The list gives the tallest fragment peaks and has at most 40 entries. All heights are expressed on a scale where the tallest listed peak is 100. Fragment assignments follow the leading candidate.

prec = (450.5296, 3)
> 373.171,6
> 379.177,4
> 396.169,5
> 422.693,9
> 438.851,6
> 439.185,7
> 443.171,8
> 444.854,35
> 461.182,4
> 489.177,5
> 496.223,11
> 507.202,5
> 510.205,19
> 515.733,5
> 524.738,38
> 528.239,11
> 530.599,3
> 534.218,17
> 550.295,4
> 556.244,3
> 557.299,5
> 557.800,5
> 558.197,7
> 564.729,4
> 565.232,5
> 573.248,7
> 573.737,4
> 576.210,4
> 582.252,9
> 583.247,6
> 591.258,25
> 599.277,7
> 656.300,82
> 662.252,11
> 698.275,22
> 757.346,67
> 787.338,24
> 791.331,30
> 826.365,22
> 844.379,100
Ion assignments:
- y8, 844.379
- y6, 656.300
- y7, 757.346
- y10 2+, 524.738
- precursor-NH3 3+, 444.854
- y8-H2O, 826.365
- y4, 528.239
- y9 2+, 496.223
- y11 2+, 582.252
- y8 2+, 422.693
- y11-H2O 2+, 573.248
- y5, 599.277
- y3-H2O, 373.171
- y10-H2O 2+, 515.733
- y11-NH3 2+, 573.737
- y7 2+, 379.177
Candidate: WDGFSTGAHEDK
ID confidence: 99%
Modifications: none
Chemical formula: C59H80N16O21
Explained intensity: 64%
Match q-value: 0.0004
Precursor neutral mass: 1348.567 Da
Order not shown by the fragments: H9-K12

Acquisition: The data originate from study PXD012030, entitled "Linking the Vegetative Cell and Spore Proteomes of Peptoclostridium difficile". Species sampled: Clostridioides difficile 630. Sample details: strain: 630; method: 15N metabolic labelling; ZIC-HILIC fractionation; nanoLC FT-ICR MS/MS. Digest: trypsin.